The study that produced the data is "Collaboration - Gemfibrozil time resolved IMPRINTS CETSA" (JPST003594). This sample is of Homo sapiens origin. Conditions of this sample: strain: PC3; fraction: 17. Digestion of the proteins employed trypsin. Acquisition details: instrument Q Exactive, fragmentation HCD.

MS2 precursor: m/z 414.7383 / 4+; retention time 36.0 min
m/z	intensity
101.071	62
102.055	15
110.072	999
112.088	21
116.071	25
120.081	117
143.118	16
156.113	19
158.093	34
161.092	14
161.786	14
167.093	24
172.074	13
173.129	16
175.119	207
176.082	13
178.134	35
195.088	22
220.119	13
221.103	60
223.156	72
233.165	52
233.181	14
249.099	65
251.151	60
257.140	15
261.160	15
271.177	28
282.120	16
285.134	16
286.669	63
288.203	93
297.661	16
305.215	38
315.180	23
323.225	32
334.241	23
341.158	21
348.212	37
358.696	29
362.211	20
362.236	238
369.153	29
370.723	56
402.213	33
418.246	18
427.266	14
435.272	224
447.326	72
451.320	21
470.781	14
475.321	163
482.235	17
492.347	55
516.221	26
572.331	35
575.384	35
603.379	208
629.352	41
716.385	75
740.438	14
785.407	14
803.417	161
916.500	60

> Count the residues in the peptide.
Residue count: 12.

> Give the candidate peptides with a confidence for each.
(tmtpro)-GLQHLSSGHFLR
Probability: 99%

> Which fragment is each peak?
imm Q 101.071, imm H 110.072, imm R-NH3 112.088, imm F 120.081, y1-NH3 158.093, GH-CO internal 167.093, y1 175.119, GH internal 195.088, HL-CO internal 223.156, FL-CO internal 233.165, HL internal 251.151, HF-CO internal 257.140, FL internal 261.160, y2-NH3 271.177, SGH internal 282.120, HF internal 285.134, y4²⁺ 286.669, y2 288.203, tag ion 305.215, y5²⁺ 315.180, a1 334.241, y6²⁺ 358.696, b4-NH3²⁺ 362.211, b1 362.236, SSGH internal 369.153, b4²⁺ 370.723, y7²⁺ 402.213, y3-NH3 418.246, b5²⁺ 427.266, y3 435.272, a2 447.326, b6²⁺ 470.781, b2 475.321, y4 572.331, a3 575.384, b3 603.379, y5 629.352, y6 716.385, b4 740.438, y7-H2O 785.407, y7 803.417, y8 916.500

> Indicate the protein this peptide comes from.
Adenylate kinase 4, mitochondrial (AK4, P27144), residues 30 to 41.